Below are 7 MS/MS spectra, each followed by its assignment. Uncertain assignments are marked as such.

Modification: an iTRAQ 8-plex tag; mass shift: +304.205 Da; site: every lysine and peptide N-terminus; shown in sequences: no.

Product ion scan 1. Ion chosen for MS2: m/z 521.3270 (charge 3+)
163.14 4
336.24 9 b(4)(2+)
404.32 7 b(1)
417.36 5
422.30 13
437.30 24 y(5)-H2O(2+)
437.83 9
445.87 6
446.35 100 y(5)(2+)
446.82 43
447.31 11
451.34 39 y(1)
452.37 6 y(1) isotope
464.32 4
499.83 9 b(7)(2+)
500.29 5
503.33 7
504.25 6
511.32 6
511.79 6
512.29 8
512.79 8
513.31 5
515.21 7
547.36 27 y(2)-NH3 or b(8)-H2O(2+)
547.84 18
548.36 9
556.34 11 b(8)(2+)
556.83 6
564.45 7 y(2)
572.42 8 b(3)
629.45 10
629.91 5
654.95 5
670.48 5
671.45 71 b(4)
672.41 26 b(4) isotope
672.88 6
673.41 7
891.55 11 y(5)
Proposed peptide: VPAVPETLK
Reliability: almost certain
Mass error: -7.0 ppm | Bond coverage: 5 of 8 | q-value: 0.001 | Neutral mass: 1560.959 Da

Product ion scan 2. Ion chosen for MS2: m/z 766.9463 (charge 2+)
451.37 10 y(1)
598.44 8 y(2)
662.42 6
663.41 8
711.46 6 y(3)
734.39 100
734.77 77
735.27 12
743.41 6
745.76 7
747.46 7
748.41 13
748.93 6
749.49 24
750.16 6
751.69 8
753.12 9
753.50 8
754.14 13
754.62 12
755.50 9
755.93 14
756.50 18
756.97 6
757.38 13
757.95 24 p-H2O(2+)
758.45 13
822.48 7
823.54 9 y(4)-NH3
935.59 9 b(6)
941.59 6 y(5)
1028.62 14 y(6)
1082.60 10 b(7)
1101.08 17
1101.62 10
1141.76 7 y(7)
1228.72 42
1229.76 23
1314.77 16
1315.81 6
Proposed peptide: SLSTELFK
Reliability: about even
Alternatives: SLSTEIFK (about even)
These differ only by I and L, which have the same mass.
Neutral mass: 1531.878 Da

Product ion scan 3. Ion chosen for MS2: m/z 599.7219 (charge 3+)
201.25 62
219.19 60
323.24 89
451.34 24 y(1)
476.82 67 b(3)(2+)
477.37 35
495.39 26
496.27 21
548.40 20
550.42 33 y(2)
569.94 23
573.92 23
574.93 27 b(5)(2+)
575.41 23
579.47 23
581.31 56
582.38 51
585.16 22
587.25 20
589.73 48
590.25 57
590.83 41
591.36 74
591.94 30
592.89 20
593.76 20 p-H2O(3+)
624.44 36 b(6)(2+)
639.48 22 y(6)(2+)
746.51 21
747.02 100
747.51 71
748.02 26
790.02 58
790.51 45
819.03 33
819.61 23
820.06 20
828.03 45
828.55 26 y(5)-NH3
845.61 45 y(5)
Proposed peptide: SQKPVVVK
Reliability: almost certain
Mass error: -11.8 ppm | Bond coverage: 5 of 7 | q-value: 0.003 | Neutral mass: 1796.144 Da

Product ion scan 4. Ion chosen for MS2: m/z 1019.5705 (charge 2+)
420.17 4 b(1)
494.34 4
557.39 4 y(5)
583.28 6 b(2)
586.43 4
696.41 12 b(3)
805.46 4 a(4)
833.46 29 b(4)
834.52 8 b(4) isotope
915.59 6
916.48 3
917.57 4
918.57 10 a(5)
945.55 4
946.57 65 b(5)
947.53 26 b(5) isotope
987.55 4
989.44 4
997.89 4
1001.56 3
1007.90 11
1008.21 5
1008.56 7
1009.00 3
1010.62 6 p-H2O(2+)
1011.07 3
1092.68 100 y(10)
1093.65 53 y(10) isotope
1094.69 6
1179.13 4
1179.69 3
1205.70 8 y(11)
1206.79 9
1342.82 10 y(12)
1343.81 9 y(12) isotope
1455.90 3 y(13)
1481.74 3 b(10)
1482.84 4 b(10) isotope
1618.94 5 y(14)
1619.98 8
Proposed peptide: DYLHLPPEIVPATLR
Reliability: highly likely
Mass error: -14.8 ppm | Bond coverage: 6 of 14 | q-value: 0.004 | Neutral mass: 2037.126 Da

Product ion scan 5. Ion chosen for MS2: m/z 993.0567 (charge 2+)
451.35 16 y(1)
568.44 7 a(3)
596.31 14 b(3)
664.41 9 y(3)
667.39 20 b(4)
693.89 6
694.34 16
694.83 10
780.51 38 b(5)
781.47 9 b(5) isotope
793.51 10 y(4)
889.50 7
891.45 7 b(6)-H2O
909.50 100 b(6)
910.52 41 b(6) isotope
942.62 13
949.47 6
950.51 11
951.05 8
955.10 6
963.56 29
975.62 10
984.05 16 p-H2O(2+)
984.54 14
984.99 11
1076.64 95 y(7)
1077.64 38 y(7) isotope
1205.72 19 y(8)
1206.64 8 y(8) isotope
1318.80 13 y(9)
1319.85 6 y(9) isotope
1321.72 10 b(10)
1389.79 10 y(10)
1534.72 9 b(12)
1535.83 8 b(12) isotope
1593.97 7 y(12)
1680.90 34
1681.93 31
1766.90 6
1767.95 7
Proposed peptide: SGFALEPSVENVK
Reliability: almost certain
Mass error: -5.1 ppm | Bond coverage: 8 of 12 | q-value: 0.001 | Source protein: Protein phosphatase 1B (Ppm1b, P35815) | Neutral mass: 1984.099 Da

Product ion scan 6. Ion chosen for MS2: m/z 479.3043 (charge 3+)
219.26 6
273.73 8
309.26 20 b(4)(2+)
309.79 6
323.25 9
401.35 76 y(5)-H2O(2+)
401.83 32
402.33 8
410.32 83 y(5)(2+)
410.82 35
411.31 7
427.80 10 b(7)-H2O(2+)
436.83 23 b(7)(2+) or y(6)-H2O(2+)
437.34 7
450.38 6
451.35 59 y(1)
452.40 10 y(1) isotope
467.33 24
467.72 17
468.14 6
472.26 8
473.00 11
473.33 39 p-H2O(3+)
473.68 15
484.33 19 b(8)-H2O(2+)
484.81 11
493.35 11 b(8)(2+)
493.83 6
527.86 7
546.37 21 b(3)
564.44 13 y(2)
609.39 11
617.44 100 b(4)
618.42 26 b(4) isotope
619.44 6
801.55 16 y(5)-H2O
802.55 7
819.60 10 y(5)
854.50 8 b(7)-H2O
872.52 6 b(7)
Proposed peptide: VAAAPGTLK
Reliability: almost certain
Mass error: -7.6 ppm | Bond coverage: 4 of 8 | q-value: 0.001 | Neutral mass: 1434.891 Da

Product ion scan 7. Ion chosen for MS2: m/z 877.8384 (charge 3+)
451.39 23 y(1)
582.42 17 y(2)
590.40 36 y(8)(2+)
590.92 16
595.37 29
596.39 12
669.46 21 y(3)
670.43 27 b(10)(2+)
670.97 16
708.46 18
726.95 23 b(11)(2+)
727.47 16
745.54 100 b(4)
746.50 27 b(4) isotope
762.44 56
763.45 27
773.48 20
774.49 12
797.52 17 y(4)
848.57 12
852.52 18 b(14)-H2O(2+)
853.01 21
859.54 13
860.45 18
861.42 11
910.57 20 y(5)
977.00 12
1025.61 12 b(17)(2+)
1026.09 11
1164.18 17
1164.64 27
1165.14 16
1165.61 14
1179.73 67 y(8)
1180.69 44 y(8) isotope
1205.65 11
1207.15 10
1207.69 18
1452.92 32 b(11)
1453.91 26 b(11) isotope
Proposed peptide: VELVPPTLGEIPTAIQSMK
Reliability: highly likely
Mass error: -9.3 ppm | Bond coverage: 8 of 18 | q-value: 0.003 | Source protein: ATP synthase F(0) complex subunit g, mitochondrial (Atp5mg, Q6PDU7) | Neutral mass: 2630.493 Da

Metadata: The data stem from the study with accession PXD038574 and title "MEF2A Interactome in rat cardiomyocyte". Taxonomy: Rattus norvegicus. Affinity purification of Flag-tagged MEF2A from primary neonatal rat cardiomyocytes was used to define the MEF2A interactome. Sample details: strain: Sprague Dawley; material: primary neonatal cardiomyocytes; treatment: anti-Flag immunoprecipitation; medium: DMEM/F12 with 10% fetal bovine serum; mixed conditions: 3 Flag-MEF2A transfected and 3 non-transfected control IPs. The enzyme used for digestion was trypsin. Acquisition: CID on Orbitrap Fusion. Fragments were measured at unit resolution, so match them within 0.5 m/z.